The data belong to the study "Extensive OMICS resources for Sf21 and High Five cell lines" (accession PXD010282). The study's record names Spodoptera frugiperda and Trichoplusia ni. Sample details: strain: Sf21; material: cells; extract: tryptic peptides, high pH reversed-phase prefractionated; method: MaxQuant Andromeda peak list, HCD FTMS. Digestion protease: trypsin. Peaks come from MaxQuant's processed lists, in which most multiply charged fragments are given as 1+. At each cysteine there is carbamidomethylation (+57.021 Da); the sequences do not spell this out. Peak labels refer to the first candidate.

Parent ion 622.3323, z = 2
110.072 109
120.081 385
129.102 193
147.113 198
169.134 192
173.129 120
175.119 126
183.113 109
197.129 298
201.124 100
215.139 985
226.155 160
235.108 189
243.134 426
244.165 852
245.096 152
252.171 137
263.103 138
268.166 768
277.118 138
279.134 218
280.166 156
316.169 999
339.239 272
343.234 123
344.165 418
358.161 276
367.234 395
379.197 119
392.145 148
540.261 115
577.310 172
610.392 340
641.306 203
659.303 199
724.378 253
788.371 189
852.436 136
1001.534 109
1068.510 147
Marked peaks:
120.08,Imm-F
129.10,y(1)-H2O
147.11,y(1)
215.14,a(2)
226.16,y(2)-H2O
243.13,b(2)
244.17,y(2)
268.17,internal-PVA
343.23,y(3)
358.16,b(3)
367.23,internal-PVAV
392.15,internal-EDF
610.39,y(6)
1001.53,y(9)
Candidate: IEDFEPVAVPK
Chance of being right: 0.99
Error: +0.4 ppm; Matched intensity: 50%; Bond coverage: 6 of 10; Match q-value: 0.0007; Protein match: Gelsolin-like isoform X1 (LOC118281011, A0A9R0F2N5); Location: 22-32; Residues the ladder does not order: I1-E2, F4-E5, P6-A8